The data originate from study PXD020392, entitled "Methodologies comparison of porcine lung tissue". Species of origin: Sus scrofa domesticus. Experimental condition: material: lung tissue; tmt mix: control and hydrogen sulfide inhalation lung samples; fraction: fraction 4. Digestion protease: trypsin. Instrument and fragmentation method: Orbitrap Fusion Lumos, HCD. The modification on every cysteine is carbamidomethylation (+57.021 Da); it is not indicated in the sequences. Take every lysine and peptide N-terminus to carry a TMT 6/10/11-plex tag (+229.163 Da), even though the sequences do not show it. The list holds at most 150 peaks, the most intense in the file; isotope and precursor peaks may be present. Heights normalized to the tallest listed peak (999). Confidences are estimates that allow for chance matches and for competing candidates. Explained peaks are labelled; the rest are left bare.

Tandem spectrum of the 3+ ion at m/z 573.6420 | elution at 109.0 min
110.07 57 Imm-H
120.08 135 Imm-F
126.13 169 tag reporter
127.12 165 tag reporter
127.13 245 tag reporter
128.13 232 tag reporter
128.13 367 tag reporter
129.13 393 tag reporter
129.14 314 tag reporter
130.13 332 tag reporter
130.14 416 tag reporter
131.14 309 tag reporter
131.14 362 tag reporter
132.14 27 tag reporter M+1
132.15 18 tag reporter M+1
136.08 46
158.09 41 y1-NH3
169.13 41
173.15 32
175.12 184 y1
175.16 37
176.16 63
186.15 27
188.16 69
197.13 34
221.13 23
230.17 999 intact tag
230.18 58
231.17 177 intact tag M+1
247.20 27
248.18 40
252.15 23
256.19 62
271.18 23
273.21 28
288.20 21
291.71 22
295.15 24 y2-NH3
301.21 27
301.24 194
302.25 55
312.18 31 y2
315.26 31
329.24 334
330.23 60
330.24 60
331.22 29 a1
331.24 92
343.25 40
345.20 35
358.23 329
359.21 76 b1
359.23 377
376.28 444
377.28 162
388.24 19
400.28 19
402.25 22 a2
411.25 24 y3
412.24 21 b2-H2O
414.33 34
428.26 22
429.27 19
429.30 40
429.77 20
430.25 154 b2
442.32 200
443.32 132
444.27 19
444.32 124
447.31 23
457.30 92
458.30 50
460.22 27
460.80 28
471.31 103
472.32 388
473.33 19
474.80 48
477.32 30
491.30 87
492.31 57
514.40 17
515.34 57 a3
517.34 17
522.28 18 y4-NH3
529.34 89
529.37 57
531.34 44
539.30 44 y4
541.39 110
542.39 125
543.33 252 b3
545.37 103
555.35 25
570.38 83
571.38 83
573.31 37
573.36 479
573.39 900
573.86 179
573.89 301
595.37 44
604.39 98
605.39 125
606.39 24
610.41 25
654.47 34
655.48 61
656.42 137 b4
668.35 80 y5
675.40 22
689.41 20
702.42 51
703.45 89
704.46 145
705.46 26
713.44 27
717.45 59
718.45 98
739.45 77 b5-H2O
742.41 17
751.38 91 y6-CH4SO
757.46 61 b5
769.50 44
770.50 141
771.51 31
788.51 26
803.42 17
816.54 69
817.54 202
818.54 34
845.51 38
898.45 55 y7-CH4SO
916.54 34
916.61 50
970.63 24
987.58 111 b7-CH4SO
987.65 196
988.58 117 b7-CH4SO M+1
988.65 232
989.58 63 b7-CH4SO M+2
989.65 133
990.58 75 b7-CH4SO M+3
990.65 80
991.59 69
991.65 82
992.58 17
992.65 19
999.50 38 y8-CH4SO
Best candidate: EALLTFM[+15.9949]EQVHR (confidence 99%)
PTMs: oxidation on M7 | Molecular formula: C73[13C]4H124N19[15N]O22S | Precursor mass error: +1.0 ppm | Explained intensity: 41% | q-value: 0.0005 | Order taken from the database: F6-M7
Likely also present: AGVIFPVGR [z=2] - b2 358.23, y4 428.26, b3 457.30, b4 570.38, b5 717.45